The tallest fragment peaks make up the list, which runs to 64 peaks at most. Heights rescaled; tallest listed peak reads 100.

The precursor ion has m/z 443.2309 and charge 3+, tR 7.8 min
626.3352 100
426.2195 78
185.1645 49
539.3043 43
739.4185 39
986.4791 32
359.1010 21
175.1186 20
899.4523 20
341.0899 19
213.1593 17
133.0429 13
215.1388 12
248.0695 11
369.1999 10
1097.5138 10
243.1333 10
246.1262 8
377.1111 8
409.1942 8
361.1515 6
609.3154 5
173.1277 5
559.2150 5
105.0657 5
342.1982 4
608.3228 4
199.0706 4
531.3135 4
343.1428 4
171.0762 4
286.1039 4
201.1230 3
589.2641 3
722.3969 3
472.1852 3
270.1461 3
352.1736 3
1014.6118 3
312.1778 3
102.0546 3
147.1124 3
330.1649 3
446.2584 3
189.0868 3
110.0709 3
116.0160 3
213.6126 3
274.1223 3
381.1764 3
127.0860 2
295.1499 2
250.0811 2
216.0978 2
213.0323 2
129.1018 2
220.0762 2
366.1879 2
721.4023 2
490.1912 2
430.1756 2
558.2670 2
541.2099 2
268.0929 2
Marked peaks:
  175.1186 y(1)
  312.1778 y(2)
  369.1999 y(3)
  426.2195 y(4)
  213.6126 y(4)(2+)
  539.3043 y(5)
  626.3352 y(6)
  739.4185 y(7)
  899.4523 y(8)
  986.4791 y(9)
  558.2670 y(10)(2+)
  213.1593 b(2)
  342.1982 b(3)
  589.2641 b(5)
  295.1499 y(2)-NH3
  352.1736 y(3)-NH3
  409.1942 y(4)-NH3
  608.3228 y(6)-H2O
  609.3154 y(6)-NH3
  721.4023 y(7)-H2O
  722.3969 y(7)-NH3
  1097.5138 y(10)-H2O
  185.1645 a(2)
  173.1277 internal LS-CO
  201.1230 internal LS
  215.1388 internal LE-CO
  220.0762 internal SC[+57.0215]-CO
  243.1333 internal LE
  246.1262 internal C[+57.0215]L-CO
  248.0695 internal SC[+57.0215]
  274.1223 internal C[+57.0215]L
  330.1649 internal LES
  343.1428 internal SC[+57.0215]L-H2O
  359.1010 internal ESC[+57.0215]-H2O
  361.1515 internal SC[+57.0215]L
  377.1111 internal ESC[+57.0215]
  102.0546 Imm-E
  110.0709 Imm-H
  133.0429 Imm-C(cam)
Candidates, best first:
1) VLESC[+57.0215]LSLGGHR, probability 99%
Mods: carbamidomethylation on C5 | Share of listed intensity explained: 87% | Bond coverage: 10 of 11 | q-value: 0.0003

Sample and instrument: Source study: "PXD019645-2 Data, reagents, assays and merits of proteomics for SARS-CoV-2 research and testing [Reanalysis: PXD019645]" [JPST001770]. Enzyme: trypsin. Acquisition instrument: Orbitrap Fusion Lumos.